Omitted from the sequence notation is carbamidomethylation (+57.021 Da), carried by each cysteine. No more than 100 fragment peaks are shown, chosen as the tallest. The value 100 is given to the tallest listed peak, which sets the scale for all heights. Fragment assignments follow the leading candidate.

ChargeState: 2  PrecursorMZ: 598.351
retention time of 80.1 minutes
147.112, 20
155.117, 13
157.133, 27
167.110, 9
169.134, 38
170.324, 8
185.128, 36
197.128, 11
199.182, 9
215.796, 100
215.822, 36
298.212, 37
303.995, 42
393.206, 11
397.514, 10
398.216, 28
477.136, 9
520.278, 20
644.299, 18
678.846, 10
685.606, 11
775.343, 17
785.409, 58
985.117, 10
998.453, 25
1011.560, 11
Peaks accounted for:
- 147.112: y1
- 157.133: a2
- 185.128: b2
- 298.212: b3
- 393.206: y7++
- 785.409: y7
- 1011.560: y9
Rank 1: AILLPDLSEPK
Conf.: high
PTMs: none; Calculated mass: 1194.6860 Da; Taxon: Bos taurus; Stretches of unproven order: A1-I2, P5-P10

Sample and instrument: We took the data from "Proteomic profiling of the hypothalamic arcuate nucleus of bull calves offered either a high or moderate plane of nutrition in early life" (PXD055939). The sample derives from Bos taurus. Tissue homogenised with beads, protein extracted and digested with the PreOmics iST kit; peptides in 3% acetonitrile/0.1% formic acid analysed by label-free nanoLC-MS/MS on an M-Class UPLC coupled to a Q Exactive HF-X; MaxQuant/Andromeda search. Sample conditions: material: hypothalamic arcuate nucleus. Enzyme: trypsin. Fragmentation | HCD.